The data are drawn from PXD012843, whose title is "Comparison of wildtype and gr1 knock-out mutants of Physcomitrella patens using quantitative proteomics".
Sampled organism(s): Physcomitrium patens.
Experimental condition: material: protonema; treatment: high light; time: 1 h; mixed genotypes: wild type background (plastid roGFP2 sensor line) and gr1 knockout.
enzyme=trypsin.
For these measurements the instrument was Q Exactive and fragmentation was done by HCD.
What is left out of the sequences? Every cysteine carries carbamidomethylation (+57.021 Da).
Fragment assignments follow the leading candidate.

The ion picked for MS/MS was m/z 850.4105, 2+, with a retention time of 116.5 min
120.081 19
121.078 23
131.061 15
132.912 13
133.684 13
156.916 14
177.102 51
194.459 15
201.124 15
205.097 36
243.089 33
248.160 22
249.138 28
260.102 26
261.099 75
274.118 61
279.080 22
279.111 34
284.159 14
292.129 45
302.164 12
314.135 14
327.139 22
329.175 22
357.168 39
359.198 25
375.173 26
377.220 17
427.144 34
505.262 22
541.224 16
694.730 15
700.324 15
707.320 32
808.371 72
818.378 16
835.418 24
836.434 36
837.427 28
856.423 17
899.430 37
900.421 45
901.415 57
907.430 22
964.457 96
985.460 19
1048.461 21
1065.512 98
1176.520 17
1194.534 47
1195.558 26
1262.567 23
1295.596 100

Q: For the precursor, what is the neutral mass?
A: First m/z − 1.00728, then × 2: 1698.806 Da.

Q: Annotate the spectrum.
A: F immonium 120.081, a2+ 177.102, int. SL 201.124, b2+ 205.097, y2+ 248.160, b3-H2O+ 274.118, b3+ 292.129, y3-NH3+ 359.198, y4+ 505.262, y6+ 707.320, y7+ 808.371, y8+ 907.430, y9+ 964.457, y10+ 1065.512, y11+ 1194.534, b12+ 1195.558, y12+ 1295.596

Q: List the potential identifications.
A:
1. GFSLTETGVTSDEQTK 90%

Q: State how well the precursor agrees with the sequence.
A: The error is +6.8 ppm relative to the theoretical m/z of 850.4047.

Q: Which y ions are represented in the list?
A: y2, y4, y6, y7, y8, y9, y10, y11 and y12.

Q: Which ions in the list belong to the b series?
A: b2, b3 and b12.